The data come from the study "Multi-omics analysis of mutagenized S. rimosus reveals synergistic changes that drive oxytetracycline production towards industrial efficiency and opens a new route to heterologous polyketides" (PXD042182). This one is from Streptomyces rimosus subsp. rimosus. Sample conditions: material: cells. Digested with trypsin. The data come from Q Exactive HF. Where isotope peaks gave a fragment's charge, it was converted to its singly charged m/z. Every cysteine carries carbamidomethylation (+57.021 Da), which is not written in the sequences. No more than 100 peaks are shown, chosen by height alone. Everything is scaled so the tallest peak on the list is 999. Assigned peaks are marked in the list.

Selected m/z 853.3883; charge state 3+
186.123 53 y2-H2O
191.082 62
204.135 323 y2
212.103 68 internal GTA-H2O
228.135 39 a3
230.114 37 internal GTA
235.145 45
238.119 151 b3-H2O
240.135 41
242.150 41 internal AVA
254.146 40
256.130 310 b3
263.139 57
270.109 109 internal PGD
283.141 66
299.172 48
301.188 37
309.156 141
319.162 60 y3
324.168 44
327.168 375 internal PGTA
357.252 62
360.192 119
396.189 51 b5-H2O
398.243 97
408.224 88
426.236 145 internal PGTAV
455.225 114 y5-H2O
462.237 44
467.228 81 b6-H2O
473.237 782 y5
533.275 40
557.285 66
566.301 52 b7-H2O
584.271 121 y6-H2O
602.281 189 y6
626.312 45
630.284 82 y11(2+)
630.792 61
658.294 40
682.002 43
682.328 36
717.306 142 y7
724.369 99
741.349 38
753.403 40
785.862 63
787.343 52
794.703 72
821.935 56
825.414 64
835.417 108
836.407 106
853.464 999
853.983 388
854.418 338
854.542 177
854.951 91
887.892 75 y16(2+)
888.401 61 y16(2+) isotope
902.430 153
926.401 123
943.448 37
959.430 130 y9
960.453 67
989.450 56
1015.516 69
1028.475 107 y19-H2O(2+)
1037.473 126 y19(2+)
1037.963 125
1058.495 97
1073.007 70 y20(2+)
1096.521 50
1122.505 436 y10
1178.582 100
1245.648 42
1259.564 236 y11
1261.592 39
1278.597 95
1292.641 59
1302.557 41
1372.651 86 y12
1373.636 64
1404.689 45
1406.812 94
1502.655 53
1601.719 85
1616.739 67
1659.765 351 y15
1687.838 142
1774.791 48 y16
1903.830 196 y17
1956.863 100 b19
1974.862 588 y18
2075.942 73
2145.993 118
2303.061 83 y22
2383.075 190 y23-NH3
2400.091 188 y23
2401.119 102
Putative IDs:
- GTPGTAVAEDGTELHYEIDEPGDGK | 99%
PTMs: none; Molecular formula: C108H164N28O44; Error: -1.0 ppm; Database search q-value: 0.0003; Neutral mass: 2557.143 Da